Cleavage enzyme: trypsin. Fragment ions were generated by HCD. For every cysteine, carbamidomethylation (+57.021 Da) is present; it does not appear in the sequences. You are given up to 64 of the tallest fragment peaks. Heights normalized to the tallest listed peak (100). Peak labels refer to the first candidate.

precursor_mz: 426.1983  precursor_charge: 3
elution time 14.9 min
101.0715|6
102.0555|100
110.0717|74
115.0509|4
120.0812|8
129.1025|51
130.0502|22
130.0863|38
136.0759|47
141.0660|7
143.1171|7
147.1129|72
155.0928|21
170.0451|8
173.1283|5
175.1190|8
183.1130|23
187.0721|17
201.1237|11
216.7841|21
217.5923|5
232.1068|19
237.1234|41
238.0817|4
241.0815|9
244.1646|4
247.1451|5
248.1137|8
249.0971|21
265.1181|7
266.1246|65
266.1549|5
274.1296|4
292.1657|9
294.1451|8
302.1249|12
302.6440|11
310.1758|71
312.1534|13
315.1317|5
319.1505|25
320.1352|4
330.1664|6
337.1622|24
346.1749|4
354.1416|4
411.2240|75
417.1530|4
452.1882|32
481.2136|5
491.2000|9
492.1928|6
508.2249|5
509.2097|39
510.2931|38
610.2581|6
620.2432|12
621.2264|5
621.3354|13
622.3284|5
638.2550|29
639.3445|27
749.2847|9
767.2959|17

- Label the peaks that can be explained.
  y1+ 147.1129
y2+ 310.1758
y3+ 411.2240
y4+ 510.2931
b2+ 266.1246
b3+ 337.1622
b4+ 452.1882
b5+ 509.2097
b6+ 638.2550
b7+ 767.2959
y1-H2O+ 129.1025
y1-NH3+ 130.0863
y2-H2O+ 292.1657
b2-H2O+ 248.1137
b2-NH3+ 249.0971
b3-H2O+ 319.1505
b3-NH3+ 320.1352
b4-H2O++ 217.5923
b5-H2O+ 491.2000
b6-H2O+ 620.2432
b6-NH3+ 621.2264
b7-H2O+ 749.2847
a5+ 481.2136
a6+ 610.2581
int. VT-CO 173.1283
int. VT-H2O 183.1130
int. AD 187.0721
int. VT 201.1237
int. TY-CO 237.1234
int. TY 265.1181
int. EVT-H2O 312.1534
int. QAD 315.1317
int. EVT 330.1664
Q immonium 101.0715
E immonium 102.0555
H immonium 110.0717
Y immonium 136.0759

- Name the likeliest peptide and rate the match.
  * HQADGEEVTYK (confident)